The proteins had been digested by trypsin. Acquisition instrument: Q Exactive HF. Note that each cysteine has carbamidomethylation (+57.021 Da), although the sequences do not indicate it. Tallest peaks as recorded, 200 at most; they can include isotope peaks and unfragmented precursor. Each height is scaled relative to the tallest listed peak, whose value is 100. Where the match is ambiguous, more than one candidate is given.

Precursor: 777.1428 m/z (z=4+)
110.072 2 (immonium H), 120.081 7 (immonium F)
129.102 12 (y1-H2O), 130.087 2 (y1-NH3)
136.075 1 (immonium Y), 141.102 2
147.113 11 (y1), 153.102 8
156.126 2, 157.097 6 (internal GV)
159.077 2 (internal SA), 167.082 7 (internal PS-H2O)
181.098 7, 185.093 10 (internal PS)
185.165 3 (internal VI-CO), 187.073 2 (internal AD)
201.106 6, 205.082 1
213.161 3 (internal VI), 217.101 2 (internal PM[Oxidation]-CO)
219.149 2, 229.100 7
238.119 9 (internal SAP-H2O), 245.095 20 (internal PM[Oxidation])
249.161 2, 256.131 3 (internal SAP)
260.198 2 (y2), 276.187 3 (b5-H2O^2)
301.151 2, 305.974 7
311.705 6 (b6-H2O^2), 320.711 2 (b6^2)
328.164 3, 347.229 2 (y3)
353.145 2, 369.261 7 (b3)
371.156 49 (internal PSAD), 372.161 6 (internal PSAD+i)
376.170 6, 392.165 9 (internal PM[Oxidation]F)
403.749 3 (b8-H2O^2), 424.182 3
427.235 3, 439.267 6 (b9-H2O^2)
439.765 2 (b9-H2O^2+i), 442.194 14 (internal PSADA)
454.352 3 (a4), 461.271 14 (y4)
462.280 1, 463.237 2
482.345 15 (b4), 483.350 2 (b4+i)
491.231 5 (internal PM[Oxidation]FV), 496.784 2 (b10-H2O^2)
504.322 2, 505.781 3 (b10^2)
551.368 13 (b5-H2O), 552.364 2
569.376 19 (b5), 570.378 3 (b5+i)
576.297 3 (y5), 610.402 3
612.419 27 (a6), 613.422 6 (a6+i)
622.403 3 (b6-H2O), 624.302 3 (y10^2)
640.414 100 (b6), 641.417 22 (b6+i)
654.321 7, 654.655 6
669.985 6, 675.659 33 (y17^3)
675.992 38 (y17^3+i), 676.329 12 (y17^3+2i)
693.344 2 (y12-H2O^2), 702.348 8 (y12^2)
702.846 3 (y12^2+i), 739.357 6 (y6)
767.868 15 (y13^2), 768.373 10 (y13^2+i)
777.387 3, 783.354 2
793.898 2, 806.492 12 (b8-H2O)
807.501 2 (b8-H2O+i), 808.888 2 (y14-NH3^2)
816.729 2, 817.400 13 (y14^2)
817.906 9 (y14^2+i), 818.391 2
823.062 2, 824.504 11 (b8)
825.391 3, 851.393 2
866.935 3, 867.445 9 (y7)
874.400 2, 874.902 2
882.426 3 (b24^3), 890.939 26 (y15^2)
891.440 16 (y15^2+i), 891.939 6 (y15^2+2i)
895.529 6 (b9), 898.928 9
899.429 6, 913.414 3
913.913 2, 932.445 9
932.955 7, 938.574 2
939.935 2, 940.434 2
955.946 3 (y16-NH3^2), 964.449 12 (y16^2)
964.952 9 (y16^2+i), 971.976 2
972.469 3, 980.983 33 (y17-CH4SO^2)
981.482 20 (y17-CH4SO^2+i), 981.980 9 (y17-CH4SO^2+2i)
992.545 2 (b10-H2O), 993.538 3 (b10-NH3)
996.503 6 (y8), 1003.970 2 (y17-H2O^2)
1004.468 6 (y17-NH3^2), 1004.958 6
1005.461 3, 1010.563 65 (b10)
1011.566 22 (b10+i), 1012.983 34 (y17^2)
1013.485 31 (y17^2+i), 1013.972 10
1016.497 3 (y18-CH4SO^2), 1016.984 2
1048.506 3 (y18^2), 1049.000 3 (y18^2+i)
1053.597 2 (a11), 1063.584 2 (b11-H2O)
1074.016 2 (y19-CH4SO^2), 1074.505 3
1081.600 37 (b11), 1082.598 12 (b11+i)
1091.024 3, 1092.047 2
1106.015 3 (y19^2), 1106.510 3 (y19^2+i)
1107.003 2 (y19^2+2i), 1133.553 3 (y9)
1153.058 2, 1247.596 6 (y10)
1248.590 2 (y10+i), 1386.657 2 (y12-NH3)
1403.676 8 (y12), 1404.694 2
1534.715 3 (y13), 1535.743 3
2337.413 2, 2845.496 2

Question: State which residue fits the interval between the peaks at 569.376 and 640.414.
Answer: Difference 71.038, in line with alanine (A) (residue mass 71.037).

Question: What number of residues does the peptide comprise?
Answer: Number of residues: 28.

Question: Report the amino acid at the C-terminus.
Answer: Residue: lysine (K).

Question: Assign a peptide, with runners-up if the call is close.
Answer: RVIISAPSADAPM[Oxidation]FVMGVNHEKYDNSLK (0.99)

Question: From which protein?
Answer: Glyceraldehyde-3-phosphate dehydrogenase (GAPDH, P04406), residues 118 to 145.

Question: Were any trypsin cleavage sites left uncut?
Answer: 2, after R1 and K22.

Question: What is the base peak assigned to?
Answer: m/z 640.414 corresponds to b6, i.e. the first 6 residues (RVIISA), charge 1+.